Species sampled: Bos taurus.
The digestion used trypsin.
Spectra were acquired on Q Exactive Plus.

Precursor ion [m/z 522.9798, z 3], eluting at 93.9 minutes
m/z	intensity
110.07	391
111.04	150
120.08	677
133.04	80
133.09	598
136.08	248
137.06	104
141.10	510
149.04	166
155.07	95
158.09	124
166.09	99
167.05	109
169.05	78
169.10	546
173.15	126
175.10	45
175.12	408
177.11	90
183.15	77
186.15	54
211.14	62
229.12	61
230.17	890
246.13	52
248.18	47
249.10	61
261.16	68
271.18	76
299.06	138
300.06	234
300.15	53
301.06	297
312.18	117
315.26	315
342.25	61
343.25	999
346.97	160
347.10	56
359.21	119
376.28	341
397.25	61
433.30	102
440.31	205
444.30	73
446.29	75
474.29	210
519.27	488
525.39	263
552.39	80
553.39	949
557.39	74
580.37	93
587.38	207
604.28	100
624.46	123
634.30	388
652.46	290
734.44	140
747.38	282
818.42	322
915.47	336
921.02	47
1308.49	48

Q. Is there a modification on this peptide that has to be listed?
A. Yes. Reportable: a TMT 6/10/11-plex tag on the N-terminus and carbamidomethylation on C10.

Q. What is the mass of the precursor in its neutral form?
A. M = (m/z − 1.00728) × 3 = 1565.918 Da.

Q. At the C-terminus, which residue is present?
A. It is arginine (R).

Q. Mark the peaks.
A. 175.12 is y1, 519.27 is y4, 634.30 is y5, 747.38 is y6, 818.42 is y7, 915.47 is y8, 343.25 is b1, 440.31 is b2, 553.39 is b3, 652.46 is b4, 158.09 is y1-NH3, 271.18 is y2-NH3, 315.26 is a1, 525.39 is a3, 624.46 is a4, 300.15 is internal ALD, 347.10 is internal DAC(cam), 133.04 is imm(C(cam)), 230.17 is cleaved tag

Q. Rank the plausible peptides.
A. (tmt)-LPLVPALDAC(cam)LR
Confidence: 0.99
Also possible: nothing close

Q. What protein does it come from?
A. Sex hormone-binding globulin (SHBG, F6PWN7), residues 207 to 218.

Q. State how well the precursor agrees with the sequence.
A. The deviation from the calculated m/z of 522.9795 is +0.6 ppm.

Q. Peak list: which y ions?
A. y1, y4, y5, y6, y7 and y8.

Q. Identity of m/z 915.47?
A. That peak, m/z 915.47, is y8: the last 8 residues (PALDACLR), charge 1+.